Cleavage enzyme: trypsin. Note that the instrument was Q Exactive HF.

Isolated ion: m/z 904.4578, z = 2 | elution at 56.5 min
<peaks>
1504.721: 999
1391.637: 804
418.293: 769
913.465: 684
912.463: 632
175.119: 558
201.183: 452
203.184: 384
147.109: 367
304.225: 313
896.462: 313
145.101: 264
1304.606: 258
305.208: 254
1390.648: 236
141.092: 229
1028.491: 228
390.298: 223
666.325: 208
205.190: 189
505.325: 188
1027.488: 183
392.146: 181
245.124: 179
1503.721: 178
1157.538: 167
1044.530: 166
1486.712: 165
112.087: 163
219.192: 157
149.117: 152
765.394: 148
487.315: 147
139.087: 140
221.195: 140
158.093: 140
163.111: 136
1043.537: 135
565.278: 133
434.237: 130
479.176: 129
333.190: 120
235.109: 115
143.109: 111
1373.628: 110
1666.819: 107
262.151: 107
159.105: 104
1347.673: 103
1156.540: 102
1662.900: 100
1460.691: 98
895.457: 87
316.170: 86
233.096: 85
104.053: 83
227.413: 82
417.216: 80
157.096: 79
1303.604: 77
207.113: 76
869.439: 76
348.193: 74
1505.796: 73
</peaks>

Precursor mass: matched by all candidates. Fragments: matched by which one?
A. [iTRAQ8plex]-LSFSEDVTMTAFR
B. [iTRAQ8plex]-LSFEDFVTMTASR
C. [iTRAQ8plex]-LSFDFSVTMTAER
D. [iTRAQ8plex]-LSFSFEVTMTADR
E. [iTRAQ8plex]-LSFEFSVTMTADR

Chosen: B ([iTRAQ8plex]-LSFEDFVTMTASR).

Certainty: confident, 99%
Fragment ions:
| m/z | ion |
|---|---|
| 104.053 | imm(M) |
| 112.087 | imm(R-NH3) |
| 158.093 | y1-NH3 |
| 175.119 | y1 |
| 245.124 | y2-NH3 |
| 262.151 | y2 |
| 333.190 | y3 |
| 348.193 | FVT internal |
| 390.298 | a1 |
| 392.146 | FED internal |
| 418.293 | b1 |
| 434.237 | y4 |
| 479.176 | SFED internal |
| 487.315 | b2-H2O |
| 505.325 | b2 |
| 565.278 | y5 |
| 666.325 | y6 |
| 765.394 | y7 |
| 895.457 | precursor-H2O++ |
| 896.462 | b5 |
| 912.463 | y8 |
| 913.465 | y8 isotope |
| 1027.488 | y9 |
| 1028.491 | y9 isotope |
| 1043.537 | b6 |
| 1156.540 | y10 |
| 1303.604 | y11 |